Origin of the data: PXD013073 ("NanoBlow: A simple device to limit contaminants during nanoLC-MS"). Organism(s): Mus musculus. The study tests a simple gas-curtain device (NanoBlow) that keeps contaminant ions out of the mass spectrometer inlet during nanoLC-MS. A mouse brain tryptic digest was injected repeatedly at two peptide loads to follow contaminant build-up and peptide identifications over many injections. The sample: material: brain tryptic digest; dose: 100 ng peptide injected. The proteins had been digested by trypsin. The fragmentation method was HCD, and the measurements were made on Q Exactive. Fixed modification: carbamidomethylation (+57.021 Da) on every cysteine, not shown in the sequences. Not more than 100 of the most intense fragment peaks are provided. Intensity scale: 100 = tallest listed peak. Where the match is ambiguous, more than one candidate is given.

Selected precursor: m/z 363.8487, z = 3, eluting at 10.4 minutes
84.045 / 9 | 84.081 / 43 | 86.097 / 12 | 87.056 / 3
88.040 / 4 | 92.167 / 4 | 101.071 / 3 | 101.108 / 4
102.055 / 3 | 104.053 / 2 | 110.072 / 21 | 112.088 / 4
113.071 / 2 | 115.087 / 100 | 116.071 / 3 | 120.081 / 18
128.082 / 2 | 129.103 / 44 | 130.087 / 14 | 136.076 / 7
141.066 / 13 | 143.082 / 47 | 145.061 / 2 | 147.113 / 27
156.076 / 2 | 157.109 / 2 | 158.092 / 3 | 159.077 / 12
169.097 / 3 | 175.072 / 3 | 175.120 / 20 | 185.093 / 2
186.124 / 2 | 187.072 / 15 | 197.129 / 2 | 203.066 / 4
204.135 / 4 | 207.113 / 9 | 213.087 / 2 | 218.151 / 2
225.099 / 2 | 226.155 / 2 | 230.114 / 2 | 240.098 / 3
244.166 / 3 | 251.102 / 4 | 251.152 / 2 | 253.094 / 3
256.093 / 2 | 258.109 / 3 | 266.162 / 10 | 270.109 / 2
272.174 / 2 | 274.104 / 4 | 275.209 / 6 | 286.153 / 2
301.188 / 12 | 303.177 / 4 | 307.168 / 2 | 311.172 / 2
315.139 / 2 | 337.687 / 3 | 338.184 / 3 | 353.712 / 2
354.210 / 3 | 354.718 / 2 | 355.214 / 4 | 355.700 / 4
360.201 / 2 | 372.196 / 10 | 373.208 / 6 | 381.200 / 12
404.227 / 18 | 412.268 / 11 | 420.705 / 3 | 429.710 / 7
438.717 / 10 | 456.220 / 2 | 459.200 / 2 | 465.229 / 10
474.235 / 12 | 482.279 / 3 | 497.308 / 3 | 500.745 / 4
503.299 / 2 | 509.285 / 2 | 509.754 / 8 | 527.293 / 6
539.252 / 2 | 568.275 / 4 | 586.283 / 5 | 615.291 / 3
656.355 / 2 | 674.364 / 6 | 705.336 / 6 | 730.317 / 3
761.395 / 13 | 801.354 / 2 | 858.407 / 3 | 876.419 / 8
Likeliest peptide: AAADSFDHKK [99%]
Mods: none | Elemental formula: C47H72N14O16 | Mass error: -0.7 ppm | Source protein: Parvalbumin alpha (Pvalb, P32848) | Taxon: Mus musculus | Order not fixed by the main ion series: none
Annotation: 84.081: immonium K-17; 88.040: immonium D; 101.108: immonium K; 110.072: immonium H; 115.087: a2; 120.081: immonium F; 129.103: y1-18; 130.087: y1-17; 143.082: b2; 147.113: y1; 159.077: AD-28 internal; 175.072: DS-28 internal; 186.124: a3; 187.072: AD internal; 203.066: DS internal; 225.099: DH-28 internal; 253.094: DH internal; 256.093: ADS-18 internal; 258.109: AAD internal; 266.162: HK internal; 274.104: ADS internal; 275.209: y2; 337.687: y5(2+); 372.196: y6-18(2+); 381.200: y6(2+); 412.268: y3; 429.710: y7-18(2+); 438.717: y7(2+); 465.229: y8-18(2+); 474.235: y8(2+); 500.745: y9-18(2+); 509.285: y4-18; 509.754: y9(2+); 527.293: y4; 656.355: y5-18; 674.364: y5; 761.395: y6; 858.407: y7-18; 876.419: y7